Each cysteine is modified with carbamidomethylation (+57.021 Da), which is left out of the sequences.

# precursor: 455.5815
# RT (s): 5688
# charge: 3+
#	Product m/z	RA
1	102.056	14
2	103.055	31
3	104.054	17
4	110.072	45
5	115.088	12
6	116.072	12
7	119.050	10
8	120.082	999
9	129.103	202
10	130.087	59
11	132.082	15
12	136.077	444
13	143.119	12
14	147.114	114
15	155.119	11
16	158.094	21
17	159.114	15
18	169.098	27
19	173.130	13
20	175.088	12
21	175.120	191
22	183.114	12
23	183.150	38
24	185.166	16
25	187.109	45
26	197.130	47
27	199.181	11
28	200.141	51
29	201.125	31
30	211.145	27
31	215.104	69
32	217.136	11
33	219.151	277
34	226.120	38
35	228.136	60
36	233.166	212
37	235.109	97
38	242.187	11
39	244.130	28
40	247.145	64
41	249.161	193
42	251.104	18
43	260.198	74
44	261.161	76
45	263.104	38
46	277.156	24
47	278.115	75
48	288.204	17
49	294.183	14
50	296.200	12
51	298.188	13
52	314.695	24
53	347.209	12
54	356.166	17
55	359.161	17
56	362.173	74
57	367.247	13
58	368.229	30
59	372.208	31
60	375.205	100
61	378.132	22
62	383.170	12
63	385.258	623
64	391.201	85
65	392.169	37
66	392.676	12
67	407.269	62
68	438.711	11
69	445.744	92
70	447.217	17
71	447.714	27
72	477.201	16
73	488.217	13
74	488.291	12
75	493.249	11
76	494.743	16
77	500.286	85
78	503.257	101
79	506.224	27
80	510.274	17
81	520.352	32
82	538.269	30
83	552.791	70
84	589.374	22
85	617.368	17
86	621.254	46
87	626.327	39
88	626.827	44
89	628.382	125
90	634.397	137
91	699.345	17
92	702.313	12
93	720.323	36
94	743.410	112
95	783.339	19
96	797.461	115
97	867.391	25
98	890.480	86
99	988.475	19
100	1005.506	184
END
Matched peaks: 175.120 (y1+ +R), 288.204 (y2+ +L), 385.258 (y3+ +P), 500.286 (y4+ +D), 628.382 (y5+ +K), 314.695 (y5++), 743.410 (y6+ +D), 372.208 (y6++), 890.480 (y7+ +F), 445.744 (y7++), 1005.506 (y8+ +D), 503.257 (y8++), 552.791 (y9++ +V), 626.327 (y10++ +F), 261.161 (b2+ +IF), 158.094 (y1-NH3+), 367.247 (y3-H2O+), 368.229 (y3-NH3+), 988.475 (y8-NH3+), 494.743 (y8-NH3++), 233.166 (a2+), 183.150 (internal PL-CO), 187.109 (internal VD-CO), 211.145 (internal PL), 215.104 (internal VD), 219.151 (internal FV-CO), 235.109 (internal DF-CO), 244.130 (internal DK), 247.145 (internal FV), 263.104 (internal DF), 359.161 (internal DKD), 362.173 (internal FVD), 378.132 (internal DFD), 391.201 (internal FDK), 477.201 (internal VDFD), 506.224 (internal DFDK), 120.082 (immonium F), 626.827 (y10++ iso1)
Proposed sequence: IFVDFDKDPLR
Reliability: 99%
Matched intensity: 61%
Bonds covered: 10 of 10
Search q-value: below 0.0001
Protein match: Bifunctional glycerol-3-phosphate/glycerone-phosphate O-acyltransferase (SCT1, A0A1D8PJ38)
Precursor neutral mass: 1363.723 Da

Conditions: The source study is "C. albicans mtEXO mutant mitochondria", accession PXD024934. Organism: Candida albicans. Sample conditions: material: isolated mitochondria; extract: FASP trypsin digest. Digested with trypsin. Acquisition details: instrument LTQ Orbitrap Elite, fragmentation HCD.